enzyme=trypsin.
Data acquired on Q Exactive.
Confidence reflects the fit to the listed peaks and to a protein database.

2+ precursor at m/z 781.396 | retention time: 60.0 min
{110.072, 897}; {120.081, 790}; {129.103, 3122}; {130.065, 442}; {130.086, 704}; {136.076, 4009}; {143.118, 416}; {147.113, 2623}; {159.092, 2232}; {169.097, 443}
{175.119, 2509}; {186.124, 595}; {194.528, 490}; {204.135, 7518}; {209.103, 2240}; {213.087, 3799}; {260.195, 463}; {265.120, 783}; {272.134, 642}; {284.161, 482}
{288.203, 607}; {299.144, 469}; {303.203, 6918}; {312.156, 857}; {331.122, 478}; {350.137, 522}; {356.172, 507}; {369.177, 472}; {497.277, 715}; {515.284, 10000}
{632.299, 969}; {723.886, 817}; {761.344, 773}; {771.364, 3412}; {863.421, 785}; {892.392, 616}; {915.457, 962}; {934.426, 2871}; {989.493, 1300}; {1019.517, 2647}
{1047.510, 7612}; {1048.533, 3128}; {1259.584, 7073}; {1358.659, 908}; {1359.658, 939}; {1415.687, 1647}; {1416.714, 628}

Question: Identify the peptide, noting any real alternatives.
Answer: DRGVEVDYLPDVGK - secure

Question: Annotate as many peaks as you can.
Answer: 515.28 [y5]; 1047.51 [b9]; 204.14 [y2]; 1259.58 [b11]; 303.20 [y3]; 136.08 [immonium Y]; 213.09 [internal-PD]; 771.36 [b7]; 129.10 [y1-H2O]; 934.43 [b8]; 1019.52 [a9]; 147.11 [y1]; 1415.69 [b13]; 1359.66 [b12 13C]; 1358.66 [b12]; 312.16 [internal-PDV]; 723.89 [y13^2+]; 497.28 [y5-H2O]; 130.09 [y1-NH3]; 272.13 [b2]; 186.12 [y2-H2O]; 369.18 [internal-PDVG]

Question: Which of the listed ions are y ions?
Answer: y1, y2, y3, y5 and y13.

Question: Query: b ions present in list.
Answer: b2, b7, b8, b9, b11, b12 and b13.

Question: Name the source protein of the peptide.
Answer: D-3-phosphoglycerate dehydrogenase (Pden_0814, A1B082), residues 20 to 33.